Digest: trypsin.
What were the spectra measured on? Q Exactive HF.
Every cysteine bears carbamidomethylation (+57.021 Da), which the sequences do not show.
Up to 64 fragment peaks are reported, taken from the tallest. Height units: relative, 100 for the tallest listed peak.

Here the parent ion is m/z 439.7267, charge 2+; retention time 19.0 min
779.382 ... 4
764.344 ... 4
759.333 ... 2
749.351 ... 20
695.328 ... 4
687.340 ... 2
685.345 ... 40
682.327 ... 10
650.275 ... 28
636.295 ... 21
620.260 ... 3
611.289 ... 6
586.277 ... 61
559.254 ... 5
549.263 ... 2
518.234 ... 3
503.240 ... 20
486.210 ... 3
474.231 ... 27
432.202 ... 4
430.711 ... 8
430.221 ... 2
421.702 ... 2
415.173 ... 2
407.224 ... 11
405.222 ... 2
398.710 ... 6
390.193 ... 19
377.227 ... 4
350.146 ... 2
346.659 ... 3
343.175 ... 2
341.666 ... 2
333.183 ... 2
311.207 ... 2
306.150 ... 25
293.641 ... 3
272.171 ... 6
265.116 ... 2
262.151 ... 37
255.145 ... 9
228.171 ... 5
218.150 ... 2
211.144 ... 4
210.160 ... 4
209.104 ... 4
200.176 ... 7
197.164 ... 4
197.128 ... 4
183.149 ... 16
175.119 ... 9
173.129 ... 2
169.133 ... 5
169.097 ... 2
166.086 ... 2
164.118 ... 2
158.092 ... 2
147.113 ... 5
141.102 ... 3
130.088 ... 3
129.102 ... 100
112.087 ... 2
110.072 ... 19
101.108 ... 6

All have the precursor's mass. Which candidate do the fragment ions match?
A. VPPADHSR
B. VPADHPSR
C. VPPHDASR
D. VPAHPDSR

The answer is D.

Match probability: 0.95
Peak assignments:
175.119  y1
262.151  y2
474.231  y4
611.289  y5
306.150  y5 2+
682.327  y6
341.666  y6 2+
779.382  y7
390.193  y7 2+
197.128  b2
405.222  b4
158.092  y1-NH3
169.133  a2
377.227  a4
350.146  internal HPD
518.234  internal PAHPD
110.072  immonium H
112.087  immonium R-NH3